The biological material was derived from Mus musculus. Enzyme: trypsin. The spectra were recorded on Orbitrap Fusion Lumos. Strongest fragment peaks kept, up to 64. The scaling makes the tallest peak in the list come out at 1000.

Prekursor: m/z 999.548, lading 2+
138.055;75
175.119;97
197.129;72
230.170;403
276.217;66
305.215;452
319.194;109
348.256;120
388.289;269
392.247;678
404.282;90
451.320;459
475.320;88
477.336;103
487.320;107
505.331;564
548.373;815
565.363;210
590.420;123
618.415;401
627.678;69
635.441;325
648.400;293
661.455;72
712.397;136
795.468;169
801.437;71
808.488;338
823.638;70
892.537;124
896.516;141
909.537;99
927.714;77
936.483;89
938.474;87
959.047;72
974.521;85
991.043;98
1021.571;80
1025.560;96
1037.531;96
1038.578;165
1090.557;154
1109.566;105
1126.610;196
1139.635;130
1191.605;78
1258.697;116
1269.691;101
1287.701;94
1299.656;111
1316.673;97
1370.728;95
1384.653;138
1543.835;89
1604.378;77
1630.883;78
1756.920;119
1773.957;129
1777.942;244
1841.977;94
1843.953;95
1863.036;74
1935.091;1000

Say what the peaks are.
ion	m/z
whole tag	305.215
b1	392.247
y1	451.320
a2	477.336
b2-18	487.320
b2	505.331
y2	565.363
a3	590.420
b3	618.415
y3-64	648.400
y3	712.397
y4-64	795.468
b4	808.488
y5-64	896.516
b5	909.537
parent-17^2	991.043
y6-64	1025.560
b6	1038.578
y7-64	1126.610
b7	1139.635
y8-64	1316.673

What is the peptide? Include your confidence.
[+304.2071]-SLLW[+3.9949]TETFM[+15.9949]NK[+304.2071]
Match confidence: good

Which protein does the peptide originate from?
Integrin alpha-V (Itgav, P43406), residues 927 to 937.

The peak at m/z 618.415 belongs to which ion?
m/z 618.415 is labelled b3, which refers to the first 3 residues (SLL), charge 1+.

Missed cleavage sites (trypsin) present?
The peptide contains none.

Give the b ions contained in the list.
b1, b2, b3, b4, b5, b6 and b7.